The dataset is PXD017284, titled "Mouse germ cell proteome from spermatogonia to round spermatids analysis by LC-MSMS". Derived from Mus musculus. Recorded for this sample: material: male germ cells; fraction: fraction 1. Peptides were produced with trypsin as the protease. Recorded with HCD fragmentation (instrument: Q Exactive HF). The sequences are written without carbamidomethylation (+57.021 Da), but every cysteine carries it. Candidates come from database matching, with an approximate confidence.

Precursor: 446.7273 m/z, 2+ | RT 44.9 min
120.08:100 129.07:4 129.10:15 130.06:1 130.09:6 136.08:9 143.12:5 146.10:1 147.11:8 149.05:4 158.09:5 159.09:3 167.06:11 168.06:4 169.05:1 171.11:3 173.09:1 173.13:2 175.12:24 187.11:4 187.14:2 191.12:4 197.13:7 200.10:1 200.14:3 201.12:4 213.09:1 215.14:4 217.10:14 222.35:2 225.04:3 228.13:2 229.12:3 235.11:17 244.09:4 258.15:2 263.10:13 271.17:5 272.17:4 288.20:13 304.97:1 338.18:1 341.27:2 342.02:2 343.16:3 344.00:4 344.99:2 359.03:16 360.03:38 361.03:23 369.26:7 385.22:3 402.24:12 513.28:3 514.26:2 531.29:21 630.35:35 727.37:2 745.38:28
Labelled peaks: y1 +R at 175.12, y2 +L at 288.20, y3 +N at 402.24, y4 +E at 531.29, y5 +V at 630.35, y6 +D at 745.38, b2 +FD at 263.10, y1-NH3 at 158.09, y2-NH3 at 271.17, y3-NH3 at 385.22, y4-H2O at 513.28, y4-NH3 at 514.26, y6-H2O at 727.37, a2 at 235.11, int(NL-CO) at 200.14, int(VE-CO) at 201.12, int(NL) at 228.13, int(VE) at 229.12, int(EN) at 244.09, int(VEN) at 343.16, imm. F at 120.08
Likeliest peptide: FDVENLR, very high
Elemental formula: C39H61N11O13
Error: -5.6 ppm
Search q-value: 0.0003
From protein: Protein TASOR 2 (Tasor2, Q5DTT3)
Location: 1804-1810
Organism: Mus musculus
Order not fixed by the main ion series: none